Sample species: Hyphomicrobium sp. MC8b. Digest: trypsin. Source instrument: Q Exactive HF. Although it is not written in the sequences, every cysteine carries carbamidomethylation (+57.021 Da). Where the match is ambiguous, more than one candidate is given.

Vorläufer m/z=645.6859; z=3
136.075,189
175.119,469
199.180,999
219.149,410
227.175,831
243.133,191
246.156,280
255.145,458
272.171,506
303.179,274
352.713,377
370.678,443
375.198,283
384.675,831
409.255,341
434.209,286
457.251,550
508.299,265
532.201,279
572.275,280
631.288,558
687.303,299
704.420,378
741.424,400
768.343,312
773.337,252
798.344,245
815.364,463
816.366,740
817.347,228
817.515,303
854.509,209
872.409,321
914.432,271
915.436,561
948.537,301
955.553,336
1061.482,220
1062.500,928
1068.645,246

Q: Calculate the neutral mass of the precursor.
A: 1934.036 Da, the result of (m/z minus 1.00728) times 3.

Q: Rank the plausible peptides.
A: MREDVHVLTLSATPIPR
Posterior probability: 99%

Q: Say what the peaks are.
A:
y1	175.119
y2-NH3	255.145
y2	272.171
b6²⁺	384.675
b7²⁺	434.209
b5	631.288
y7	741.424
b6	768.343
y8	854.509
y9	955.553
y10	1068.645

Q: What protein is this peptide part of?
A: Transcription-repair-coupling factor (mfd, A0A1I7NV52, Hyphomicrobium facile), residues 756 to 772; it is shared, with other genes numbering 1.

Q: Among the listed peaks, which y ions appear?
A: y1, y2, y7, y8, y9 and y10.